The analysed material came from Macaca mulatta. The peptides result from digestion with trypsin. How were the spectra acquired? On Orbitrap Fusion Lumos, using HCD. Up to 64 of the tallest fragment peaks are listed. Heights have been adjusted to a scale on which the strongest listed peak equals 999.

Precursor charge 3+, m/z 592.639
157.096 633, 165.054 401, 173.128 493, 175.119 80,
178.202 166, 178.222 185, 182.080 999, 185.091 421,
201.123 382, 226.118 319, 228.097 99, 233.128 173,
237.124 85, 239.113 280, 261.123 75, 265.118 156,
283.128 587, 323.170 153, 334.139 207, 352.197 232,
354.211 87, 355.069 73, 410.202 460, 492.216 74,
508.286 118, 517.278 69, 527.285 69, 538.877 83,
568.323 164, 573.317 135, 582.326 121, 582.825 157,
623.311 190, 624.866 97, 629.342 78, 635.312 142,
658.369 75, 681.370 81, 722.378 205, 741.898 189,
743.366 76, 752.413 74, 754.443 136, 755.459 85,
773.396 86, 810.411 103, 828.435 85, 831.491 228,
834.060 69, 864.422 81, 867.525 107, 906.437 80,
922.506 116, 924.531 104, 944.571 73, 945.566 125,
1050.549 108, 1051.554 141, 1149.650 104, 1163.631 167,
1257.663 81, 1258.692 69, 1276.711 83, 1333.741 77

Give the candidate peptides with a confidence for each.
SPPQPQKVTSLLGC(cam)TY
Probability correct: 99%

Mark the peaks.
182.080 -> y1 | 157.096 -> a2 | 283.128 -> y2 | 410.202 -> b4 | 185.091 -> b2 | 1163.631 -> b11 | 582.825 -> b11++ isotope | 265.118 -> y2-H2O | 323.170 -> int PPQ | 635.312 -> b6 | 1051.554 -> b10 isotope | 573.317 -> b11-H2O++ | 582.326 -> b11++ | 1050.549 -> b10 | 354.211 -> int PQK | 1276.711 -> b12 | 1333.741 -> b13 | 658.369 -> b13-H2O++